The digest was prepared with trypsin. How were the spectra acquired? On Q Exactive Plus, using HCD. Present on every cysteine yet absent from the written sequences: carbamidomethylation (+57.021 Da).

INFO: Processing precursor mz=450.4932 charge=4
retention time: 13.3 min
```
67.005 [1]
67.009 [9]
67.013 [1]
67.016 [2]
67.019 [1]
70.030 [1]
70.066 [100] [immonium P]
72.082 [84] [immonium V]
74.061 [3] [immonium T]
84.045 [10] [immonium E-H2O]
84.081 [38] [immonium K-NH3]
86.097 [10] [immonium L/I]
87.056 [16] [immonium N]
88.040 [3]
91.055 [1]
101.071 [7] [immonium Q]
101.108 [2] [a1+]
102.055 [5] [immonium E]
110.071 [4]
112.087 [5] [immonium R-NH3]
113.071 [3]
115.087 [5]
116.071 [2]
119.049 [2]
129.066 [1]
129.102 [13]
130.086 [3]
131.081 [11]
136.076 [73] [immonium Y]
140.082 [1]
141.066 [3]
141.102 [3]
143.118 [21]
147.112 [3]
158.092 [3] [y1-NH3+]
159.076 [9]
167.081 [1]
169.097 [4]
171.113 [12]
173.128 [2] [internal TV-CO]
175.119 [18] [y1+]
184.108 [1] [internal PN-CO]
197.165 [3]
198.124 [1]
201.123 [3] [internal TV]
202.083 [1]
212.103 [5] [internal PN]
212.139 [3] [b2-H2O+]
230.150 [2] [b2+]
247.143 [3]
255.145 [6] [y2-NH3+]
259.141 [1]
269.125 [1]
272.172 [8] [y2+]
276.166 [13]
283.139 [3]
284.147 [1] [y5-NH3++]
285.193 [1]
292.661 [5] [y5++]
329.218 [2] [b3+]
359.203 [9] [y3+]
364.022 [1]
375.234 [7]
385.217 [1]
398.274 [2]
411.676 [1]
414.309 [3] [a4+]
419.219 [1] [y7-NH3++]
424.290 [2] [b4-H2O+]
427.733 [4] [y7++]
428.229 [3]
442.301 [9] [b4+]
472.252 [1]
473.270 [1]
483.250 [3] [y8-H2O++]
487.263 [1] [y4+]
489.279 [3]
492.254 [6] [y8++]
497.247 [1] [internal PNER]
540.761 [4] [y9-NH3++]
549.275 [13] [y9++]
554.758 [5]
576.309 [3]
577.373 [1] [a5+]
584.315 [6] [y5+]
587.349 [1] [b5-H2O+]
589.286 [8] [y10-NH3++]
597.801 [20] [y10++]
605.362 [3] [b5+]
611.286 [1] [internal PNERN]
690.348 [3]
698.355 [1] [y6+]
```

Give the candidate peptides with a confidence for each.
- KTVIYPNERNPQSPR (0.99)